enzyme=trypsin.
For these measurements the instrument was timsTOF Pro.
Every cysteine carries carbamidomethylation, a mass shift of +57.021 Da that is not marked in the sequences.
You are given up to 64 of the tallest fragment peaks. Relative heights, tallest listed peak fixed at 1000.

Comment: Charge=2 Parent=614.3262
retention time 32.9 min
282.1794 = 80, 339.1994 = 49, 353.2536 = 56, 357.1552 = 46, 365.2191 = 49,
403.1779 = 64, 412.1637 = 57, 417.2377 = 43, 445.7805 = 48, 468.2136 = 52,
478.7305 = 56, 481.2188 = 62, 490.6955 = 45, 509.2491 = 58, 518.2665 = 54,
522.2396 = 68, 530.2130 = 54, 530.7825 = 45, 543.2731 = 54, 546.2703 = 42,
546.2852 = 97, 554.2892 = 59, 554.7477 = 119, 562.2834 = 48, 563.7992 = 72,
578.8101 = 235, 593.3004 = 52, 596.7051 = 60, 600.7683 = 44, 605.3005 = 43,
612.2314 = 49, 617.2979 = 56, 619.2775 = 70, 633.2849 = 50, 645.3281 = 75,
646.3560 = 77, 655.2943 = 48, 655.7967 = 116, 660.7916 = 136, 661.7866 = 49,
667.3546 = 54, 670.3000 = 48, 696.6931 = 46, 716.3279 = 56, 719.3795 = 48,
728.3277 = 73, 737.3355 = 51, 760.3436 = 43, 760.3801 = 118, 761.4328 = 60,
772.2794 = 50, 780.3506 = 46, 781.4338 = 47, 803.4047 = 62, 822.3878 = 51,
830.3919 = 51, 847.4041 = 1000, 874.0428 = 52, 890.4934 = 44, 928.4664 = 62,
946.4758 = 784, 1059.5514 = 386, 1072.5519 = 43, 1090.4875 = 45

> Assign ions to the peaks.
ion	m/z
b3	282.18
y3	417.24
y4	546.29
y10²⁺	578.81
y6	760.38
y7-NH3	830.39
y7	847.40
y8-H2O	928.47
y8	946.48
y9	1059.55

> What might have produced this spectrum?
APLVSDVELER
Conf.: confident, 99%